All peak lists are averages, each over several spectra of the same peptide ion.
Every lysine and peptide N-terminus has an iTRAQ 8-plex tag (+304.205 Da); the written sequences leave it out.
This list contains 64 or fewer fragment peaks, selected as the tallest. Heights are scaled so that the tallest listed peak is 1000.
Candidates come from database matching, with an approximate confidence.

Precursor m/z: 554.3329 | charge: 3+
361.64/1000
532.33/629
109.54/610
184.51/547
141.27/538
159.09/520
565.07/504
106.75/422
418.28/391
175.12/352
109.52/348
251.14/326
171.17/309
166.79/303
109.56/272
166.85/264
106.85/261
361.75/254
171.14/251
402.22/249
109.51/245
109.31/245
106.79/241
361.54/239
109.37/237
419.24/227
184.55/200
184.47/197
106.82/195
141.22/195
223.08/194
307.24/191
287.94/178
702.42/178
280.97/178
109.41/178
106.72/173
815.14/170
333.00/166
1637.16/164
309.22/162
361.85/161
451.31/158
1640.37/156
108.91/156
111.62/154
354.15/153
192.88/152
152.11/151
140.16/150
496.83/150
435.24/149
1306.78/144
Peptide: LNLQWGLIPFR, probability 99%
Mods: only the fixed ones
Calculated monoisotopic mass: 1659.9768 Da
Explained intensity: 16%
Taxon: Arabidopsis thaliana
Assigned peaks: 532.33 [b(2)+] | 159.09 [immonium W] | 418.28 [b(1)+] | 175.12 [y(1)+] | 419.24 [y(3)+] | 702.42 [y(6)+]

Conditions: Derived from Arabidopsis thaliana. These are HCD spectra.